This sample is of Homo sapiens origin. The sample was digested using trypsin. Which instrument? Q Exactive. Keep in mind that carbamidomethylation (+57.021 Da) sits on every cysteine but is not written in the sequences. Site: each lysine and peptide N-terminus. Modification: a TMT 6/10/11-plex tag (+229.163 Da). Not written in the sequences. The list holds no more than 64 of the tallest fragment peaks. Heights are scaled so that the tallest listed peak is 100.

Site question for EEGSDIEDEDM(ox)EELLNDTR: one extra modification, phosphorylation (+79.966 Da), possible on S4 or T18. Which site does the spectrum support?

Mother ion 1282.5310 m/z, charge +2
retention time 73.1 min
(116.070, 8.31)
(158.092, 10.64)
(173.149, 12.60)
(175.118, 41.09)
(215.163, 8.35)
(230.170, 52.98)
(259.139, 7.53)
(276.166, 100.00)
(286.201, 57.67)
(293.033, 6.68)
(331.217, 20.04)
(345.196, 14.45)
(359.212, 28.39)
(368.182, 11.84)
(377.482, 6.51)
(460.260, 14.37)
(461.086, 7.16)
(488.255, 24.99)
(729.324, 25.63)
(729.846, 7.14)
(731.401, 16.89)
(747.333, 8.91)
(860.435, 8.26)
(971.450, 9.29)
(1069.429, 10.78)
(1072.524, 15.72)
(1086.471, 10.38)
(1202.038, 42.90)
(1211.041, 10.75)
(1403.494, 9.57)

The site is S4, and the peptide is written EEGS(ph)DIEDEDM(ox)EELLNDTR. Looking at y_2 at 276.166, y_6 at 731.401 and b_7 at 1069.429, the match is with S4, not with T18.

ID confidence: almost certain
Matched peaks: 276.166: y_2, 230.170: intact tag, 175.118: y_1, 359.212: b_1, 729.324: b_5-H3PO4, 488.255: b_2, 331.217: a_1, 731.401: y_6, 1072.524: y_9-CH4SO, 460.260: a_2, 1069.429: b_7, 158.092: y_1-NH3, 1086.471: b_8-H3PO4, 971.450: b_7-H3PO4, 860.435: y_7, 259.139: y_2-NH3